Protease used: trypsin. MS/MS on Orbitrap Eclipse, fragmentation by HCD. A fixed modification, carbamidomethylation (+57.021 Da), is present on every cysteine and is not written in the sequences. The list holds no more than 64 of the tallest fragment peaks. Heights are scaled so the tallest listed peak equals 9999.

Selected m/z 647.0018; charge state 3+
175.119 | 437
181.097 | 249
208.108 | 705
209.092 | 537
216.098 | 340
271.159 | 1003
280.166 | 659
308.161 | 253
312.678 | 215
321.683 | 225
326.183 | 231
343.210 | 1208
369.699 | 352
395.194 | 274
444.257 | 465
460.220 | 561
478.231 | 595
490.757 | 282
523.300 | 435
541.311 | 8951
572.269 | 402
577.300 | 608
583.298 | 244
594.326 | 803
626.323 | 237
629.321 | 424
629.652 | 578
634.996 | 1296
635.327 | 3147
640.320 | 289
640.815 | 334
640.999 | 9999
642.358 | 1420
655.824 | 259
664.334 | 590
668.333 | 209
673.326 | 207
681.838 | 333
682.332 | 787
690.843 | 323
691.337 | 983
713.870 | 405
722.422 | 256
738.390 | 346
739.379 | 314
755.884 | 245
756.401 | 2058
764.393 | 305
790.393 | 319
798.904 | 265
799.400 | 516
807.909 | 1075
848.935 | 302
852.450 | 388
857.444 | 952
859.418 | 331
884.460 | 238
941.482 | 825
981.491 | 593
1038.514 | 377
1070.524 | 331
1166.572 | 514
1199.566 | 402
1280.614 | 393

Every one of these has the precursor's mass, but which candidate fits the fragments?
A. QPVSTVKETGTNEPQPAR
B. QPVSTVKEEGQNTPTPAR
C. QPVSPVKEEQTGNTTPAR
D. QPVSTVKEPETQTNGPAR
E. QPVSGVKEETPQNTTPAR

B
Tally of matched b and y ions: 10 for A, 18 for B, 8 for C, 11 for D and 9 for E.

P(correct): 99%
Annotation: 175.119 y1, 208.108 b2-H2O, 209.092 b2-NH3, 216.098 internal NT, 271.159 y5++, 308.161 b3-NH3, 312.678 y6-H2O++, 321.683 y6++, 326.183 y3-NH3, 343.210 y3, 369.699 y7-H2O++, 395.194 b4-NH3, 444.257 y4, 490.757 b9-H2O++, 523.300 y5-H2O, 541.311 y5, 583.298 b11-H2O++, 594.326 b6-H2O, 640.320 b12-H2O++, 640.815 b12-NH3++, 640.999 p-H2O+++, 642.358 y6, 655.824 y12-NH3++, 664.334 y12++, 690.843 b13-H2O++, 691.337 b13-NH3++, 713.870 y13++, 722.422 b7-H2O, 738.390 y7-H2O, 739.379 y7-NH3, 755.884 y14-NH3++, 756.401 y7, 764.393 y14++, 790.393 b15-NH3++, 798.904 b15++, 799.400 y15-NH3++, 807.909 y15++, 848.935 y16-NH3++, 852.450 b8-NH3, 857.444 y16++, 884.460 y8, 941.482 y9, 981.491 b9-NH3, 1038.514 b10-NH3, 1070.524 y10, 1166.572 b11-NH3, 1199.566 y11, 1280.614 b12-NH3